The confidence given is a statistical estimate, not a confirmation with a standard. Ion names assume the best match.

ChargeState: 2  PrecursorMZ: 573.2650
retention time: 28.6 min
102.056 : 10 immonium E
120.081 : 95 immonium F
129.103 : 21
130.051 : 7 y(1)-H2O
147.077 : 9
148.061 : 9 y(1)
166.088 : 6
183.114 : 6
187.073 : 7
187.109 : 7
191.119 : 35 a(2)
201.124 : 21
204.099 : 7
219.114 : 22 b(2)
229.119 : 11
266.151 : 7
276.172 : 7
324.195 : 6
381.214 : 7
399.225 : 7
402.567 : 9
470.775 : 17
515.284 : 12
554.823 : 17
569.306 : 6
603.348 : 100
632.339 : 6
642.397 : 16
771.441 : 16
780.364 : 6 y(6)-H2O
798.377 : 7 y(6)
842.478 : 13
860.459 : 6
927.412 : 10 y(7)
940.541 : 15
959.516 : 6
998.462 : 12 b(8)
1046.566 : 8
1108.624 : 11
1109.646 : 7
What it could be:
1. FAEDM[Oxidation]FKLE - toss-up
Precursor neutral mass: 1144.515 Da

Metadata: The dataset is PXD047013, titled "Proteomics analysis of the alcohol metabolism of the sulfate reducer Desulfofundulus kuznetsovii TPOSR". The sample material stems from Desulfofundulus sp. TPOSR. Sample conditions: strain: TPOSR (DSM 110707); genome: GCF_011393055.1; material: cells; time: mid-exponential phase. Digestion of the proteins employed trypsin. Fragmentation: HCD; instrument: Orbitrap Exploris 480.